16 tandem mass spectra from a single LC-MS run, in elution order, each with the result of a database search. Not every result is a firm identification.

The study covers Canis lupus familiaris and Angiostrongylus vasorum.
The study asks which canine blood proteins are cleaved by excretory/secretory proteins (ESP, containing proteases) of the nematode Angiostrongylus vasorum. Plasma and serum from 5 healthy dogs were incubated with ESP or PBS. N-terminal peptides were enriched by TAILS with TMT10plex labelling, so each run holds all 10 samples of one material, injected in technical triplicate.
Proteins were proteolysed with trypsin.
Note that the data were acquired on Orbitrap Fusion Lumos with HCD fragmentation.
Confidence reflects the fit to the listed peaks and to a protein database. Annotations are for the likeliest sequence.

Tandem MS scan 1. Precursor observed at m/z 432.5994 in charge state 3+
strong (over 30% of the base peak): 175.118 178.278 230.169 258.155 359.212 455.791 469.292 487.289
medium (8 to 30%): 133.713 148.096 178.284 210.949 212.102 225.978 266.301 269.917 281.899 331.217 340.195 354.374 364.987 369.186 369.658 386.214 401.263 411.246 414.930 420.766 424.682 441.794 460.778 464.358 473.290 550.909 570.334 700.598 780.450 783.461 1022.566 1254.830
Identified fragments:
| m/z | ion |
|---|---|
| 175.12 | y1 |
| 386.21 | y3 |
| 420.77 | y5²⁺ |
| 469.29 | y6²⁺ |
| 359.21 | b1 |
| 455.79 | b4²⁺ |
| 369.19 | y3-NH3 |
| 460.78 | y6-NH3²⁺ |
| 331.22 | a1 |
| 230.17 | cleaved tag |
Matches:
- [TMT6plex]-EPPK[TMT6plex]PNR: very likely
Intensity explained: 36%
Precursor neutral mass: 1294.776 Da
Specificity: one end was not made by the enzyme
Stretches of unproven order: P3-K4, P5-N6

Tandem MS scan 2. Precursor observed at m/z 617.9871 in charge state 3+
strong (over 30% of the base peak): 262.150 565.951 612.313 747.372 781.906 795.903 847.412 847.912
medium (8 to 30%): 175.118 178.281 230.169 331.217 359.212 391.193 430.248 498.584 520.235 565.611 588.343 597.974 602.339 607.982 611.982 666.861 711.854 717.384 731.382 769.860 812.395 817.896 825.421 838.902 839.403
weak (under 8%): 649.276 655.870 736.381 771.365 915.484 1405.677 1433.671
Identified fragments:
| m/z | ion |
|---|---|
| 175.12 | y1 |
| 262.15 | y2 |
| 391.19 | y3 |
| 520.24 | y4 |
| 649.28 | y5 |
| 711.85 | y10²⁺ |
| 747.37 | y11²⁺ |
| 498.58 | y11³⁺ |
| 359.21 | b1 |
| 430.25 | b2 |
| 602.34 | b7²⁺ |
| 666.86 | b8²⁺ |
| 731.38 | b9²⁺ |
| 795.90 | b10²⁺ |
| 1405.68 | y10-NH3 |
| 331.22 | a1 |
| 611.98 | precursor-H2O³⁺ |
| 612.31 | precursor-NH3³⁺ |
| 230.17 | cleaved tag |
Matches:
- [TMT6plex]-EAPK[TMT6plex]APEEEESR with a sodium ion in place of a proton (+21.982 Da); the site is not settled: very likely
Precursor neutral mass: 1850.939 Da

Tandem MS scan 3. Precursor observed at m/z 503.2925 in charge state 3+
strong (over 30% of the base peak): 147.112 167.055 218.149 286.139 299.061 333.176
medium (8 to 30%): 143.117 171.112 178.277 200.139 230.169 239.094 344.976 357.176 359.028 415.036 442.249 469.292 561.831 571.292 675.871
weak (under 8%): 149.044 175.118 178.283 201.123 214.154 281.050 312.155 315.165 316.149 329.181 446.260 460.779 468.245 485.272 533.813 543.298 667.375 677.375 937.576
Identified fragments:
| m/z | ion |
|---|---|
| 175.12 | y1 |
| 937.58 | y6 |
| 469.29 | y6²⁺ |
| 533.81 | y7²⁺ |
| 442.25 | b2 |
| 571.29 | b3 |
| 561.83 | b6²⁺ |
| 667.38 | b8²⁺ |
| 460.78 | y6-NH3²⁺ |
| 543.30 | a3 |
| 230.17 | cleaved tag |
Matches:
- [TMT6plex]-PDEPPK[TMT6plex]PNR: toss-up
Precursor neutral mass: 1506.856 Da

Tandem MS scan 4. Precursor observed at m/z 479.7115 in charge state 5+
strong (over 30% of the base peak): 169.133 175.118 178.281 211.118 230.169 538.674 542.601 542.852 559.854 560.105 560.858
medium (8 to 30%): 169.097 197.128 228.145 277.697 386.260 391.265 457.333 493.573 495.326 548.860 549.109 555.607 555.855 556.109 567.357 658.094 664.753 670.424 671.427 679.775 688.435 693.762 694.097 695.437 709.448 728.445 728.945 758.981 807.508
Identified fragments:
| m/z | ion |
|---|---|
| 175.12 | y1 |
| 709.45 | y8²⁺ |
| 758.98 | y9²⁺ |
| 807.51 | y10²⁺ |
| 538.67 | y10³⁺ |
| 228.15 | b2 |
| 391.27 | b5²⁺ |
| 211.12 | b2-NH3 |
| 230.17 | cleaved tag |
Matches:
- ARPVK[TMT6plex]PVASQK[TMT6plex]K[TMT6plex]LER: very likely
Intensity explained: 35%
Precursor neutral mass: 2393.521 Da
Stretches of unproven order: A1-R2, P3-K5, A8-E14

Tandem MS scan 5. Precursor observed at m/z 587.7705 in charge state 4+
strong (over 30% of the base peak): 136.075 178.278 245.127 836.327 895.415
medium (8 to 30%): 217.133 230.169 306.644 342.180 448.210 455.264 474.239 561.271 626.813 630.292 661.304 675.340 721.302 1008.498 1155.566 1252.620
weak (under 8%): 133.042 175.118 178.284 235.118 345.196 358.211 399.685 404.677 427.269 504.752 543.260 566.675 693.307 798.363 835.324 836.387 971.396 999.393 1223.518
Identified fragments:
| m/z | ion |
|---|---|
| 175.12 | y1 |
| 661.30 | y5 |
| 798.36 | y6 |
| 399.69 | y6²⁺ |
| 895.42 | y7 |
| 448.21 | y7²⁺ |
| 1008.50 | y8 |
| 504.75 | y8²⁺ |
| 1155.57 | y9 |
| 1252.62 | y10 |
| 626.81 | y10²⁺ |
| 675.34 | y11²⁺ |
| 543.26 | y13³⁺ |
| 345.20 | b1 |
| 474.24 | b2 |
| 561.27 | b3 |
| 721.30 | b4 |
| 836.33 | b5 |
| 999.39 | b6 |
| 693.31 | a4 |
| 971.40 | a6 |
| 217.13 | int(PF-CO) |
| 235.12 | int(PH) |
| 245.13 | int(PF) |
| 342.18 | int(PPF) |
| 358.21 | int(PFL) |
| 455.26 | int(PPFL) |
| 133.04 | immonium C(cam) |
| 136.08 | immonium Y |
| 230.17 | cleaved tag |
Matches:
- [TMT6plex]-DESC[Carbamidomethyl]DYPPFLPHGYHER: near certain
Intensity explained: 85%
Precursor neutral mass: 2347.053 Da
Specificity: one end was not made by the enzyme
Stretches of unproven order: G13-E16

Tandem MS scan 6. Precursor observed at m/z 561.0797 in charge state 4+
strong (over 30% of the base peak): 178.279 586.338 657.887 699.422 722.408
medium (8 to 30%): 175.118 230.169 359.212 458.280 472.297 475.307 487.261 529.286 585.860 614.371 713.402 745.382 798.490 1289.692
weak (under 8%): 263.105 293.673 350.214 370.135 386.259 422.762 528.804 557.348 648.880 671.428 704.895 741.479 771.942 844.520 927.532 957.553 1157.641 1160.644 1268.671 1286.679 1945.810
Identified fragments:
| m/z | ion |
|---|---|
| 175.12 | y1 |
| 927.53 | y9 |
| 528.80 | y10²⁺ |
| 359.21 | b1 |
| 657.89 | b8²⁺ |
| 771.94 | b10²⁺ |
| 648.88 | b8-H2O²⁺ |
| 230.17 | cleaved tag |
Matches:
- [TMT6plex]-EGEK[TMT6plex]AVLENNLGAAVLR: toss-up
Precursor neutral mass: 2240.290 Da

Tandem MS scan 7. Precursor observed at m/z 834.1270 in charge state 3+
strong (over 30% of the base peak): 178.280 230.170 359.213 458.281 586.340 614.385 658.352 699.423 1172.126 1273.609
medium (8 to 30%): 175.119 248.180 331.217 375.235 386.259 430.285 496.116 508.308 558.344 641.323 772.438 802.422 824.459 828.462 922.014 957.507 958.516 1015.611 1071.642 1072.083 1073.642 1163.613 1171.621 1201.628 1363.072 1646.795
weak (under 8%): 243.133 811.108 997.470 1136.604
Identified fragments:
| m/z | ion |
|---|---|
| 175.12 | y1 |
| 375.24 | y3 |
| 772.44 | y13²⁺ |
| 359.21 | b1 |
| 458.28 | b2 |
| 586.34 | b3 |
| 699.42 | b4 |
| 828.46 | b5 |
| 957.51 | b6 |
| 331.22 | a1 |
| 430.29 | a2 |
| 558.34 | a3 |
| 230.17 | cleaved tag |
| 958.52 | b6 isotope |
Matches:
- [TMT6plex]-EVQLEESGEDLVK[TMT6plex]PGGSLR: toss-up
Precursor neutral mass: 2499.359 Da

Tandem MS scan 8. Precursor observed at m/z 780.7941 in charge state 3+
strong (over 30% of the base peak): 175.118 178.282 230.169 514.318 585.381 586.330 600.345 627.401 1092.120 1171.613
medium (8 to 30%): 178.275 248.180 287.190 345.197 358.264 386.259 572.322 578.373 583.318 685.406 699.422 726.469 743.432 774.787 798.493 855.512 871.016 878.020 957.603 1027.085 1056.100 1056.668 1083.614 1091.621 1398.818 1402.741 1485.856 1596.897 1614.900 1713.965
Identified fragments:
| m/z | ion |
|---|---|
| 175.12 | y1 |
| 600.35 | y6 |
| 957.60 | y7 |
| 1056.67 | y8 |
| 585.38 | y9²⁺ |
| 1398.82 | y12 |
| 1485.86 | y13 |
| 743.43 | y13²⁺ |
| 878.02 | y16²⁺ |
| 699.42 | b4 |
| 798.49 | b5 |
| 855.51 | b6 |
| 1171.61 | b10 |
| 871.02 | b13²⁺ |
| 1027.09 | b17²⁺ |
| 583.32 | y6-NH3 |
| 774.79 | precursor-H2O³⁺ |
| 230.17 | cleaved tag |
Matches:
- [TMT6plex]-EVQLVGSGGDLVK[TMT6plex]PAGSLR: likely
Precursor neutral mass: 2339.360 Da

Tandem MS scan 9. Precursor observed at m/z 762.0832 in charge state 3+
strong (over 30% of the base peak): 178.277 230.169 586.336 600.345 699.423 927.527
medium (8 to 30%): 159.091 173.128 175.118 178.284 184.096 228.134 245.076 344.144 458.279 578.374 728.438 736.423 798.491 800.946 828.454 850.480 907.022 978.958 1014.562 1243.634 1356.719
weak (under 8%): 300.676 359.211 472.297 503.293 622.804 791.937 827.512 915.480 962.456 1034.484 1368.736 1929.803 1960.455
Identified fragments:
| m/z | ion |
|---|---|
| 175.12 | y1 |
| 1356.72 | y10 |
| 359.21 | b1 |
| 472.30 | b2 |
| 586.34 | b3 |
| 699.42 | b4 |
| 230.17 | cleaved tag |
Matches:
- [TMT6plex]-EINLNNM[Oxidation]K[Succinyl]RTPIPQ[Deamidated]IR selected as M+1: long shot
- [TMT6plex]-EINLNN[Deamidated]M[Oxidation]K[Succinyl]RTPIPQIR selected as M+1: long shot
- [TMT6plex]-EINLN[Deamidated]NM[Oxidation]K[Succinyl]RTPIPQIR selected as M+1: long shot
Precursor neutral mass: 2283.228 Da (M+1 peak)

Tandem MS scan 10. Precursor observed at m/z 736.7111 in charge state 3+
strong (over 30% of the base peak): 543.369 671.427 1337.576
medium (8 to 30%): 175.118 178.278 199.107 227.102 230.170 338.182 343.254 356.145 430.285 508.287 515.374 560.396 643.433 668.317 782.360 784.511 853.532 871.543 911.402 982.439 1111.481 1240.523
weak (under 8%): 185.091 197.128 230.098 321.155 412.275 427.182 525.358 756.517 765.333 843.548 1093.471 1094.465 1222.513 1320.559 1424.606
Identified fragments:
| m/z | ion |
|---|---|
| 175.12 | y1 |
| 338.18 | y2 |
| 508.29 | y4 |
| 668.32 | y5 |
| 782.36 | y6 |
| 911.40 | y7 |
| 982.44 | y8 |
| 1111.48 | y9 |
| 1240.52 | y10 |
| 1337.58 | y11 |
| 1424.61 | y12 |
| 343.25 | b1 |
| 430.29 | b2 |
| 543.37 | b3 |
| 671.43 | b4 |
| 784.51 | b5 |
| 871.54 | b6 |
| 321.16 | y2-NH3 |
| 765.33 | y6-NH3 |
| 1093.47 | y9-H2O |
| 1222.51 | y10-H2O |
| 1320.56 | y11-NH3 |
| 412.28 | b2-H2O |
| 525.36 | b3-H2O |
| 853.53 | b6-H2O |
| 515.37 | a3 |
| 643.43 | a4 |
| 756.52 | a5 |
| 843.55 | a6 |
| 185.09 | int(SP) |
| 199.11 | int(PE-CO) |
| 227.10 | int(PE) |
| 356.15 | int(PEE) |
| 427.18 | int(PEEA) |
| 230.17 | cleaved tag |
| 1094.47 | y9-H2O isotope |
Matches:
- [TMT6plex]-LSLQISPEEAENC[Carbamidomethyl]GLYR: near certain
Intensity explained: 94%
Precursor neutral mass: 2207.111 Da
Specificity: one end was not made by the enzyme
Stretches of unproven order: G14-L15

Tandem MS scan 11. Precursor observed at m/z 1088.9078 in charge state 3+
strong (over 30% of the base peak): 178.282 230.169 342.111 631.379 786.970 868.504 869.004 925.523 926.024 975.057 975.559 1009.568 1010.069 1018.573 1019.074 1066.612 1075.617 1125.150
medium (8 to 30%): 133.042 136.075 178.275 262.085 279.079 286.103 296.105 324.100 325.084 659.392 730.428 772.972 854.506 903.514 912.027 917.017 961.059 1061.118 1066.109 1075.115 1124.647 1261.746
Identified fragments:
| m/z | ion |
|---|---|
| 342.11 | y2 |
| 659.39 | b4 |
| 1261.75 | b8 |
| 631.38 | b8²⁺ |
| 730.43 | b10²⁺ |
| 786.97 | b11²⁺ |
| 868.50 | b12²⁺ |
| 925.52 | b13²⁺ |
| 975.06 | b14²⁺ |
| 1018.57 | b15²⁺ |
| 1075.12 | b16²⁺ |
| 1124.65 | b17²⁺ |
| 324.10 | y2-H2O |
| 917.02 | b13-NH3²⁺ |
| 1009.57 | b15-H2O²⁺ |
| 1010.07 | b15-NH3²⁺ |
| 1066.11 | b16-H2O²⁺ |
| 262.09 | int(TC[Carbamidomethyl]) |
| 133.04 | immonium C(cam) |
| 136.08 | immonium Y |
| 230.17 | cleaved tag |
| 869.00 | b12²⁺ isotope |
| 926.02 | b13²⁺ isotope |
| 975.56 | b14²⁺ isotope |
| 1019.07 | b15²⁺ isotope |
| 1066.61 | b16-H2O²⁺ isotope |
Matches:
- SVDK[TMT6plex]STGK[TMT6plex]PTLYNVSLVLSDTASTC[Carbamidomethyl]Y: very likely
Intensity explained: 78%
Precursor neutral mass: 3263.702 Da
Stretches of unproven order: S1-K4, S5-K8, P9-T10, L18-T24, C25-Y26

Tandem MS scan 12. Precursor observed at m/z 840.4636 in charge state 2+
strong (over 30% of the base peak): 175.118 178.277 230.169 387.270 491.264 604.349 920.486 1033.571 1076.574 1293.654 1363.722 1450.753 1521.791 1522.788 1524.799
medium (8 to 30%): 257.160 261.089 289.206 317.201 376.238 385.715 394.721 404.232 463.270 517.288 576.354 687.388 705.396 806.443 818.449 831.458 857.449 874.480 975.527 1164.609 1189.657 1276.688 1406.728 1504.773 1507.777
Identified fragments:
| m/z | ion |
|---|---|
| 175.12 | y1 |
| 387.27 | y3 |
| 874.48 | y7 |
| 975.53 | y8 |
| 1076.57 | y9 |
| 1189.66 | y10 |
| 1276.69 | y11 |
| 1363.72 | y12 |
| 317.20 | b1 |
| 404.23 | b2 |
| 491.26 | b3 |
| 604.35 | b4 |
| 705.40 | b5 |
| 806.44 | b6 |
| 920.49 | b7 |
| 1033.57 | b8 |
| 1164.61 | b9 |
| 1293.65 | b10 |
| 1406.73 | b11 |
| 257.16 | y2-NH3 |
| 857.45 | y7-NH3 |
| 687.39 | b5-H2O |
| 289.21 | a1 |
| 376.24 | a2 |
| 463.27 | a3 |
| 576.35 | a4 |
| 831.46 | precursor-H2O²⁺ |
| 261.09 | int(ME) |
| 230.17 | cleaved tag |
Matches:
- [TMT6plex]-SSSLTTNIMELVR: near certain
Intensity explained: 68%
Precursor neutral mass: 1678.913 Da
Specificity: one end was not made by the enzyme
Stretches of unproven order: none

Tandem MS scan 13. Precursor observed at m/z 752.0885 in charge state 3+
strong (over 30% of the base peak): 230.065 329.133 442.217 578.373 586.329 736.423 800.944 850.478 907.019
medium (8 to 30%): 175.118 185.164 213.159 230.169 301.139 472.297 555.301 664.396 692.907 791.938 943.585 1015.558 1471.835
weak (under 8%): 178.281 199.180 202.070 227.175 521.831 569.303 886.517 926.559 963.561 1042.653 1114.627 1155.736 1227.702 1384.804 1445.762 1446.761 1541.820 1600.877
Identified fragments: no ion series assigned
Matches: unknown
Precursor neutral mass: 2253.244 Da

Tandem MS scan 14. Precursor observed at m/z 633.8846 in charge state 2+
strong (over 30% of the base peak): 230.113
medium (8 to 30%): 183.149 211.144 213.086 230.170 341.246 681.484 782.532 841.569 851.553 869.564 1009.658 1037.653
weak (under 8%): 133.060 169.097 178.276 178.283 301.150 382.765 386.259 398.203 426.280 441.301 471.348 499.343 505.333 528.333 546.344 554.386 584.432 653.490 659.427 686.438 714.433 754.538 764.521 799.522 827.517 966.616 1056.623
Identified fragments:
| m/z | ion |
|---|---|
| 714.43 | b6 |
| 686.44 | a6 |
| 230.17 | cleaved tag |
Matches:
- [TMT6plex]-SVLGGAAVPAVP: toss-up
Precursor neutral mass: 1265.755 Da

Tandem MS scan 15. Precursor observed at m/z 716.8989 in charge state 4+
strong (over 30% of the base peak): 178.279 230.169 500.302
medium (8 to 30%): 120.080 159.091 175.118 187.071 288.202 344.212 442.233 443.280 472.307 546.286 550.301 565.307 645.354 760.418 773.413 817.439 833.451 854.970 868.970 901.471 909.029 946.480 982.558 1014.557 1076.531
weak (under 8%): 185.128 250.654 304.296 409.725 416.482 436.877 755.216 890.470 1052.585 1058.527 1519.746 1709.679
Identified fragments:
| m/z | ion |
|---|---|
| 175.12 | y1 |
| 288.20 | y2 |
| 546.29 | y4 |
| 645.35 | y5 |
| 773.41 | y6 |
| 901.47 | y7 |
| 1014.56 | y8 |
| 909.03 | y13²⁺ |
| 1052.59 | y16²⁺ |
| 344.21 | b1 |
| 443.28 | b2 |
| 500.30 | b3 |
| 760.42 | b5 |
| 817.44 | b6 |
| 946.48 | b7 |
| 833.45 | b11²⁺ |
| 868.97 | b12²⁺ |
| 442.23 | y7-H2O²⁺ |
| 472.31 | a3 |
| 185.13 | int(AL) |
| 187.07 | int(GE) |
| 120.08 | immonium F |
| 230.17 | cleaved tag |
Matches:
- [TMT6plex]-NVGPYGETFNK[TMT6plex]ALLQQVEELR selected as M+1: near certain
Intensity explained: 66%
Precursor neutral mass: 2863.566 Da (M+1 peak)
Stretches of unproven order: P4-Y5, F9-K11

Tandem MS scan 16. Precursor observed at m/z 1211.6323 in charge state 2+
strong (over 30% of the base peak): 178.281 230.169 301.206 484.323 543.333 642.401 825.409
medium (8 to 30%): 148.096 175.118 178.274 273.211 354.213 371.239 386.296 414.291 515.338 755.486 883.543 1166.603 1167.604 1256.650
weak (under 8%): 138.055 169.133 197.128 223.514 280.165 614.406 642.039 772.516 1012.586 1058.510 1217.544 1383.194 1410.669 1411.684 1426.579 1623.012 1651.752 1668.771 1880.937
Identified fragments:
| m/z | ion |
|---|---|
| 175.12 | y1 |
| 371.24 | y3 |
| 484.32 | y4 |
| 825.41 | y7 |
| 1166.60 | y10 |
| 1410.67 | y12 |
| 301.21 | b1 |
| 414.29 | b2 |
| 543.33 | b3 |
| 642.40 | b4 |
| 755.49 | b5 |
| 883.54 | b6 |
| 1012.59 | b7 |
| 1256.65 | b9 |
| 354.21 | y3-NH3 |
| 273.21 | a1 |
| 386.30 | a2 |
| 515.34 | a3 |
| 614.41 | a4 |
| 169.13 | int(PV-CO) |
| 197.13 | int(PV) |
| 230.17 | cleaved tag |
| 1167.60 | y10 isotope |
| 1411.68 | y12 isotope |
Matches:
- [TMT6plex]-ALEVLQEEDLIDED[Dehydrated]DIPVR: long shot
- [TMT6plex]-ALEVLQEEDLIDEDD[Dehydrated]IPVR: long shot
- [TMT6plex]-ALEVLQEEDLIDE[Dehydrated]DDIPVR: long shot
Localization is not certain.
Precursor neutral mass: 2421.250 Da